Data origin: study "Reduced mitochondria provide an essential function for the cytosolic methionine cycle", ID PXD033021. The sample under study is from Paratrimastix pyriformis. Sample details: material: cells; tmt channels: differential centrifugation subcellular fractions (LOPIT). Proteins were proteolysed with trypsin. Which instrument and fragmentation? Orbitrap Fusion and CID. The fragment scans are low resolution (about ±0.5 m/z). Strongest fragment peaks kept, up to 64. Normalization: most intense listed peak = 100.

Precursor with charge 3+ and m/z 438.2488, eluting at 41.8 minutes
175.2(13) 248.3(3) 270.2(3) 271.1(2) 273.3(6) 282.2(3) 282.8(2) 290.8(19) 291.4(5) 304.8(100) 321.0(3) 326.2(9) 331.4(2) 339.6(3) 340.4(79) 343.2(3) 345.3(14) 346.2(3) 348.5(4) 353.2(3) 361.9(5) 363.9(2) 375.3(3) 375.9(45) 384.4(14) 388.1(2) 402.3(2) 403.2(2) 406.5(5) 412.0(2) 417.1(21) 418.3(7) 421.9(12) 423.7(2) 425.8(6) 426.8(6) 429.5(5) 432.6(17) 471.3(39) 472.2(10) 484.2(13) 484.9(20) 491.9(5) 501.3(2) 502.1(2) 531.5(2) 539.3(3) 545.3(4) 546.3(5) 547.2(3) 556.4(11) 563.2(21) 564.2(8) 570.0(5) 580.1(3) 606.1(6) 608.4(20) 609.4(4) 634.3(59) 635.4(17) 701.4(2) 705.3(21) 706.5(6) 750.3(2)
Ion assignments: 175.2: y1 +R | 563.2: y4 +QPY | 634.3: y5 +A | 705.3: y6 +A | 353.2: y6^2 | 421.9: y7^2 +H | 343.2: b1 +[+229.1629]-L | 471.3: b2 +Q | 608.4: b3 +H | 304.8: b3^2 | 340.4: b4^2 +A | 375.9: b5^2 +A | 417.1: y3-18 | 432.6: precursor-18^3 | 418.3: y3-18 isotope | 472.2: b2 isotope | 564.2: y4 isotope | 609.4: b3 isotope | 635.4: y5 isotope | 706.5: y6 isotope
Proposed peptides:
1. [+229.1629]-LQHAAQPYR: near certain
Mods: a TMT 6/10/11-plex tag on the N-terminus
Molecular formula: C56[13C]4H94N17[15N]O15
Calculated monoisotopic mass: 1311.7251 Da
Error: -0.4 ppm
Intensity explained: 69%
Bonds covered: 6 of 8
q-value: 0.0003
Protein: Uncharacterized protein (PAPYR_8014, A0ABQ8UG89)
Protein positions: 29-37
Protein's organism: Paratrimastix pyriformis
Precursor neutral mass: 1311.725 Da